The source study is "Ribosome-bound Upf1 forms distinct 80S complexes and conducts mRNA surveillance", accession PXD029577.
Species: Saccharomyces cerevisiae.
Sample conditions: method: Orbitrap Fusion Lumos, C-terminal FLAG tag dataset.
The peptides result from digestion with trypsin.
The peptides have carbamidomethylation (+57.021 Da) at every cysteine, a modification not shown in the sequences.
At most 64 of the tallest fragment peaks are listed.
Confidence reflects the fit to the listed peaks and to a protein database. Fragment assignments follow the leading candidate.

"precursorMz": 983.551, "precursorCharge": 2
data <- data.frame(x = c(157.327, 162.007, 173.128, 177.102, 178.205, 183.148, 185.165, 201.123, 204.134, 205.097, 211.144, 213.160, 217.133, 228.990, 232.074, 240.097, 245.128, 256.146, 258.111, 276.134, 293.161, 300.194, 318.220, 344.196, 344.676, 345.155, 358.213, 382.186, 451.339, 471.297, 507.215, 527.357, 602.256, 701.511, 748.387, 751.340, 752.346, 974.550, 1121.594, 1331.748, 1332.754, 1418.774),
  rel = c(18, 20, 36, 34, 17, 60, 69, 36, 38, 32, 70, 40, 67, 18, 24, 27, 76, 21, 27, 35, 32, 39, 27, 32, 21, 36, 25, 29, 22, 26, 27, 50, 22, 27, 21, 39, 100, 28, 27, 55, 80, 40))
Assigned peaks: 748.387 [y7]; 974.550 [y9]; 1331.748 [y12]; 213.160 [b2]; 300.194 [b3]; 1332.754 [b12]; 201.123 [y2-NH3]; 185.165 [a2]; 358.213 [internal-FPL]; 471.297 [internal-PLFL]
Best hit: VISSTFPLFLINTSEVAK
Probability correct: 90%
Chemical formula: C92H148N20O27 | Bonds covered: 6 of 17 | Precursor neutral mass: 1965.087 Da